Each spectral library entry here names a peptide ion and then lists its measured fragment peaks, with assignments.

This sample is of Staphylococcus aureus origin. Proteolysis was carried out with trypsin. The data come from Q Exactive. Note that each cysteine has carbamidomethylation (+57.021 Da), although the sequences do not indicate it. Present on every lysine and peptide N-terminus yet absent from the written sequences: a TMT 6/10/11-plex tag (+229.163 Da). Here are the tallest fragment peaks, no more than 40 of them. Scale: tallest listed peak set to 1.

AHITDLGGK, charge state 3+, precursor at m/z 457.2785
peak_mz: 438.266 int: 1.00 assignment: b2,
peak_mz: 490.318 int: 0.63 assignment: y3,
peak_mz: 849.521 int: 0.34,
peak_mz: 767.424 int: 0.33 assignment: b5,
peak_mz: 410.271 int: 0.27 assignment: a2,
peak_mz: 230.170 int: 0.23 assignment: intact tag,
peak_mz: 301.207 int: 0.23 assignment: b1,
peak_mz: 344.213 int: 0.22,
peak_mz: 433.297 int: 0.16 assignment: y2,
peak_mz: 603.402 int: 0.16 assignment: y4,
peak_mz: 749.413 int: 0.13 assignment: b5-H2O,
peak_mz: 718.429 int: 0.12 assignment: y5,
peak_mz: 652.397 int: 0.12 assignment: b4,
peak_mz: 429.302 int: 0.11,
peak_mz: 551.350 int: 0.11 assignment: b3,
peak_mz: 634.387 int: 0.10 assignment: b4-H2O,
peak_mz: 110.072 int: 0.09 assignment: imm H,
peak_mz: 233.128 int: 0.09,
peak_mz: 376.275 int: 0.09 assignment: y1,
peak_mz: 175.119 int: 0.07,
peak_mz: 523.355 int: 0.07 assignment: a3,
peak_mz: 162.091 int: 0.06,
peak_mz: 819.476 int: 0.05 assignment: y6,
peak_mz: 653.324 int: 0.05,
peak_mz: 201.123 int: 0.05,
peak_mz: 217.082 int: 0.04 assignment: internal TD,
peak_mz: 273.212 int: 0.04 assignment: a1,
peak_mz: 424.763 int: 0.04,
peak_mz: 723.397 int: 0.04,
peak_mz: 248.180 int: 0.03,
peak_mz: 538.298 int: 0.03,
peak_mz: 136.076 int: 0.03,
peak_mz: 406.265 int: 0.03,
peak_mz: 343.254 int: 0.03,
peak_mz: 437.261 int: 0.03,
peak_mz: 677.429 int: 0.03,
peak_mz: 779.442 int: 0.03,
peak_mz: 574.363 int: 0.03,
peak_mz: 316.218 int: 0.02,
peak_mz: 330.179 int: 0.02
ID confidence: 0.99

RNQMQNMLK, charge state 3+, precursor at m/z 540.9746
peak_mz: 1080.657 int: 1.00,
peak_mz: 376.276 int: 0.69 assignment: y1,
peak_mz: 230.170 int: 0.47 assignment: intact tag,
peak_mz: 532.366 int: 0.40,
peak_mz: 1001.515 int: 0.37 assignment: b6,
peak_mz: 489.360 int: 0.35 assignment: y2,
peak_mz: 611.346 int: 0.27 assignment: b3-NH3,
peak_mz: 887.472 int: 0.17 assignment: b5,
peak_mz: 136.076 int: 0.17,
peak_mz: 104.053 int: 0.17 assignment: imm M,
peak_mz: 731.419 int: 0.17 assignment: a4,
peak_mz: 1603.883 int: 0.16,
peak_mz: 734.449 int: 0.16 assignment: y4,
peak_mz: 645.450 int: 0.15,
peak_mz: 620.400 int: 0.14 assignment: y3,
peak_mz: 1132.556 int: 0.14 assignment: b7,
peak_mz: 1104.562 int: 0.14 assignment: a7,
peak_mz: 859.477 int: 0.14 assignment: a5,
peak_mz: 1462.780 int: 0.12,
peak_mz: 628.373 int: 0.11 assignment: b3,
peak_mz: 922.530 int: 0.11,
peak_mz: 742.387 int: 0.10 assignment: b4-NH3,
peak_mz: 101.071 int: 0.10 assignment: imm Q,
peak_mz: 984.489 int: 0.10 assignment: b6-NH3,
peak_mz: 759.413 int: 0.10 assignment: b4,
peak_mz: 110.072 int: 0.09,
peak_mz: 973.521 int: 0.09 assignment: a6,
peak_mz: 172.072 int: 0.09,
peak_mz: 999.622 int: 0.09,
peak_mz: 361.211 int: 0.08,
peak_mz: 746.497 int: 0.08,
peak_mz: 475.344 int: 0.07,
peak_mz: 507.317 int: 0.07,
peak_mz: 600.378 int: 0.06 assignment: a3,
peak_mz: 525.276 int: 0.06,
peak_mz: 965.568 int: 0.06,
peak_mz: 1245.641 int: 0.06 assignment: b8,
peak_mz: 248.181 int: 0.06,
peak_mz: 845.476 int: 0.06 assignment: y5-NH3,
peak_mz: 401.146 int: 0.06
ID confidence: 0.99

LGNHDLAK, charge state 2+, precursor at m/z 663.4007
peak_mz: 230.170 int: 1.00 assignment: intact tag,
peak_mz: 766.403 int: 0.67 assignment: b5,
peak_mz: 560.396 int: 0.62 assignment: y3,
peak_mz: 376.275 int: 0.39 assignment: y1,
peak_mz: 675.423 int: 0.33 assignment: y4,
peak_mz: 1167.670 int: 0.33,
peak_mz: 447.313 int: 0.28 assignment: y2,
peak_mz: 983.547 int: 0.24 assignment: y7,
peak_mz: 1308.768 int: 0.24,
peak_mz: 514.318 int: 0.23 assignment: b3,
peak_mz: 812.482 int: 0.22 assignment: y5,
peak_mz: 343.254 int: 0.22 assignment: b1,
peak_mz: 879.487 int: 0.19 assignment: b6,
peak_mz: 315.259 int: 0.19 assignment: a1,
peak_mz: 950.525 int: 0.17 assignment: b7,
peak_mz: 623.382 int: 0.15 assignment: a4,
peak_mz: 651.377 int: 0.15 assignment: b4,
peak_mz: 1096.634 int: 0.14,
peak_mz: 1150.646 int: 0.13,
peak_mz: 400.275 int: 0.12 assignment: b2,
peak_mz: 654.396 int: 0.12 assignment: precursor-H2O²⁺,
peak_mz: 486.323 int: 0.08 assignment: a3,
peak_mz: 173.150 int: 0.08,
peak_mz: 110.071 int: 0.07 assignment: imm H,
peak_mz: 968.536 int: 0.07,
peak_mz: 926.523 int: 0.07 assignment: y6,
peak_mz: 188.159 int: 0.07,
peak_mz: 417.302 int: 0.05,
peak_mz: 424.157 int: 0.05 assignment: internal GNHD,
peak_mz: 434.201 int: 0.05,
peak_mz: 175.156 int: 0.05,
peak_mz: 749.378 int: 0.05 assignment: b5-NH3,
peak_mz: 537.241 int: 0.05,
peak_mz: 851.494 int: 0.05 assignment: a6,
peak_mz: 248.180 int: 0.05,
peak_mz: 175.119 int: 0.05,
peak_mz: 383.705 int: 0.05 assignment: b5²⁺,
peak_mz: 155.126 int: 0.05,
peak_mz: 922.533 int: 0.04 assignment: a7,
peak_mz: 186.153 int: 0.04
ID confidence: 0.99